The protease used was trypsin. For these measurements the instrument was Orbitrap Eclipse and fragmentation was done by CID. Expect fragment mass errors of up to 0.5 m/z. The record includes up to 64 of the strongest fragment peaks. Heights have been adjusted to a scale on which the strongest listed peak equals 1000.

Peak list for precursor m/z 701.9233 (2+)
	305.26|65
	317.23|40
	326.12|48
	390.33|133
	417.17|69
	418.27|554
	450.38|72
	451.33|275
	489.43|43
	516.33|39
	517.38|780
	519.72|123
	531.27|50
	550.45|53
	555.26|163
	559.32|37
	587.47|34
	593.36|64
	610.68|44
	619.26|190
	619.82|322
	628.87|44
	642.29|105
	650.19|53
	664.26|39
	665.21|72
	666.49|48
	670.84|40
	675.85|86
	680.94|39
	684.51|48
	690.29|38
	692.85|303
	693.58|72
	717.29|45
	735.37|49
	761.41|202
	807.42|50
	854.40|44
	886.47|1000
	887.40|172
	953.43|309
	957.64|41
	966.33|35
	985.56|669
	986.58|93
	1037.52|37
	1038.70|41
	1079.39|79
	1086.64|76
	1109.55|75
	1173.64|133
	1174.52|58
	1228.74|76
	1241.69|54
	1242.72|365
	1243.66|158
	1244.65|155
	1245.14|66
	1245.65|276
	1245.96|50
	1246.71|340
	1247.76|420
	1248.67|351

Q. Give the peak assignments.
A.
* 317.23 = y3
* 390.33 = a1
* 418.27 = b1
* 489.43 = a2
* 517.38 = b2
* 642.29 = y6
* 692.85 = precursor-H2O++
* 761.41 = b4
* 886.47 = y8
* 887.40 = y8 isotope
* 957.64 = b6
* 985.56 = y9
* 986.58 = y9 isotope
* 1086.64 = b7
* 1228.74 = b9

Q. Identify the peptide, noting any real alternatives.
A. [TMTpro]-IVPFPVEAAR [99%]